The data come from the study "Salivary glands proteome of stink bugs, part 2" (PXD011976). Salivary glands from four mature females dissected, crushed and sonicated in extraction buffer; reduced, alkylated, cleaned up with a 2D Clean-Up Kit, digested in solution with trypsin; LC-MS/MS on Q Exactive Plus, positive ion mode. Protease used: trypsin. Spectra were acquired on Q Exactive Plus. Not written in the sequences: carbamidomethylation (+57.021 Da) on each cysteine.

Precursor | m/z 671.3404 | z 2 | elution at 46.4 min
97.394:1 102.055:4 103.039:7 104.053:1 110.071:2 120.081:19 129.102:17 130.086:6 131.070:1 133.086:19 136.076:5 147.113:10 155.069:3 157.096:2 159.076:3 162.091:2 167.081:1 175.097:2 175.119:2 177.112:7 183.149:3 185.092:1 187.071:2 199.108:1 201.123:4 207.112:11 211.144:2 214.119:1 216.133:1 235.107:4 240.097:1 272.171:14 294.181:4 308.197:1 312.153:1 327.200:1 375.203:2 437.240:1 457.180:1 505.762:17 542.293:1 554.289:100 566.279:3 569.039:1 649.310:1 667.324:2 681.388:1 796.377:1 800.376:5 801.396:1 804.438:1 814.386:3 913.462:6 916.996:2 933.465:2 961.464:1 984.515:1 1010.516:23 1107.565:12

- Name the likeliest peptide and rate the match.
  FSPPLEETFFK (confident)

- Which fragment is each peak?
  immonium E at 102.055, immonium F at 120.081, y1-H2O at 129.102, y1-NH3 at 130.086, y1 at 147.113, internal SP-CO at 157.096, internal SP-H2O at 167.081, internal PL-CO at 183.149, internal SP at 185.092, a2 at 207.112, internal PL at 211.144, b2 at 235.107, y2 at 294.181, internal PPL at 308.197, internal PPLE at 437.240, y8^2 at 505.762, b5 at 542.293, y9^2 at 554.289, internal PPLEE at 566.279, internal PPLEET at 667.324, b7 at 800.376, y7 at 913.462, y8 at 1010.516, y9 at 1107.565

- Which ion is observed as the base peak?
  m/z 554.289, ion y9^2, the last 9 residues (PPLEETFFK), charge 2+.

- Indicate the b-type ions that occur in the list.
  b2, b5 and b7.